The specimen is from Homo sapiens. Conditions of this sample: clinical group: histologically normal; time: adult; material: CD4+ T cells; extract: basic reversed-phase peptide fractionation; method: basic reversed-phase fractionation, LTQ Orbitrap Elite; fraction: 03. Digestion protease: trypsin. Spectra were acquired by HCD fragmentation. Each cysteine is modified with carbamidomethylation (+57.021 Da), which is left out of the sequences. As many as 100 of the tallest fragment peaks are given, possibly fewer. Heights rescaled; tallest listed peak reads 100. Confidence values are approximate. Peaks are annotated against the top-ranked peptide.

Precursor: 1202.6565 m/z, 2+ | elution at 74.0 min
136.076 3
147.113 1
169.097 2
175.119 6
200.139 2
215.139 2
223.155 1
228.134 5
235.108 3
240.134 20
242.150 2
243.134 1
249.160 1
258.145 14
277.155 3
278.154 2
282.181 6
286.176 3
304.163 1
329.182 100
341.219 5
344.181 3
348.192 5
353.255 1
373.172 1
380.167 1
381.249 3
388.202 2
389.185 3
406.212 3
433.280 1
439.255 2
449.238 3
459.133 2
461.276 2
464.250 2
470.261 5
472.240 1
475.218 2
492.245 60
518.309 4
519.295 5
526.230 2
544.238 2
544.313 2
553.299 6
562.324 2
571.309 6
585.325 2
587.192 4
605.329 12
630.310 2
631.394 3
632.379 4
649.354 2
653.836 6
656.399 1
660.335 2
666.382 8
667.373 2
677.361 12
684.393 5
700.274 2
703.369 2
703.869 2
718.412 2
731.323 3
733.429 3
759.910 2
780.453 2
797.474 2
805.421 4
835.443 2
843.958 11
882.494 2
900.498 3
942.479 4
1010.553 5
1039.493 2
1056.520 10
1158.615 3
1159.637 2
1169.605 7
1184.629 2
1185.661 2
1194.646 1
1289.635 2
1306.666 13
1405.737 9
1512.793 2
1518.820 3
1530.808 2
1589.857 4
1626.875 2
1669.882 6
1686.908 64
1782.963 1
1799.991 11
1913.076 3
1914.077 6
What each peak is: Y immonium = 136.08; int(PA) = 169.10; y1 = 175.12; int(IN-CO) = 200.14; int(LE-CO) = 215.14; int(IN) = 228.13; int(AY) = 235.11; b2-H2O = 240.13; int(LE) = 243.13; int(YL-CO) = 249.16; b2 = 258.15; int(YL) = 277.16; int(LPA) = 282.18; y2 = 304.16; b3 = 329.18; int(LAY) = 348.19; int(NHQ) = 380.17; int(PAIV) = 381.25; int(QPY) = 389.19; int(LAYL) = 461.28; a4 = 464.25; b4 = 492.25; int(PAIVH) = 518.31; b5 = 605.33; int(PAIVHI) = 631.39; y10++ = 653.84; y5-NH3 = 660.34; y5 = 677.36; y11++ = 703.37; y11++ isotope = 703.87; b6 = 718.41; y12++ = 759.91; y6 = 805.42; y14-NH3++ = 835.44; y14++ = 843.96; y15++ = 900.50; y7 = 942.48; y8-NH3 = 1039.49; y8 = 1056.52; y9 = 1169.61; y10-NH3 = 1289.64; y10 = 1306.67; y11 = 1405.74; y12 = 1518.82; y13 = 1589.86; y14-NH3 = 1669.88; y14 = 1686.91; y15-NH3 = 1782.96; y15 = 1799.99; y16 = 1913.08; y16 isotope = 1914.08
Suggested sequence: (+43.01)-TLAYLLPAIVHINHQPYLER [very strong]
Chemical formula: C112H174N30O29
Calculated monoisotopic mass: 2403.3063 Da
Error: -3.3 ppm
Share of listed intensity explained: 78%
Bonds covered: 16 of 19
Stretches of unproven order: T1-L2, P16-L18